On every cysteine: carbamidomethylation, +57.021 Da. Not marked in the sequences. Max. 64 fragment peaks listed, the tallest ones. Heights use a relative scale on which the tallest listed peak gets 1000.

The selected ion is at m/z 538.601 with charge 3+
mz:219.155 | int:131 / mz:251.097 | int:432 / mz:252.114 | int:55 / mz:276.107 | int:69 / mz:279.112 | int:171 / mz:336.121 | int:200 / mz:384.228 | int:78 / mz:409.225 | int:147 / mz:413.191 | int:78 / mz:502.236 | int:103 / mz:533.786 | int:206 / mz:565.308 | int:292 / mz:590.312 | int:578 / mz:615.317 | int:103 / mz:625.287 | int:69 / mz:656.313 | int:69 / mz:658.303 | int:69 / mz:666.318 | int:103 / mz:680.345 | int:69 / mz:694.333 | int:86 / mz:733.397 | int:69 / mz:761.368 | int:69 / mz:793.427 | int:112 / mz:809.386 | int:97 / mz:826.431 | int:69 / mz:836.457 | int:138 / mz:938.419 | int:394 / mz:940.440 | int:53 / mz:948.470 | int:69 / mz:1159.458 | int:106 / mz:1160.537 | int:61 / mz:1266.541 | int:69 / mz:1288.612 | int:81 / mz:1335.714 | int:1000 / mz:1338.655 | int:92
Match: DYGVLKEEDGVAYR
ID confidence: 0.99
PTMs: none; Formula: C71H108N18O25; Intensity explained: 50%; Bond coverage: 8 of 13; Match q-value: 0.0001; Measured neutral mass: 1612.781 Da
What each peak is: 336.121 (b3+) | 409.225 (y3+) | 565.308 (y5+) | 590.312 (y10++) | 680.345 (y6+) | 809.386 (y7+) | 938.419 (y8+) | 1335.714 (y12+)

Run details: Sampled organism(s): Xenopus laevis. The sample: material: chromatin immunoprecipitate from sperm nuclei replicated in egg extract; extract: formaldehyde cross-linked chromatin immunoprecipitation, in-gel tryptic digest. Proteins were digested with trypsin. The instrument in this experiment was TripleTOF 4600.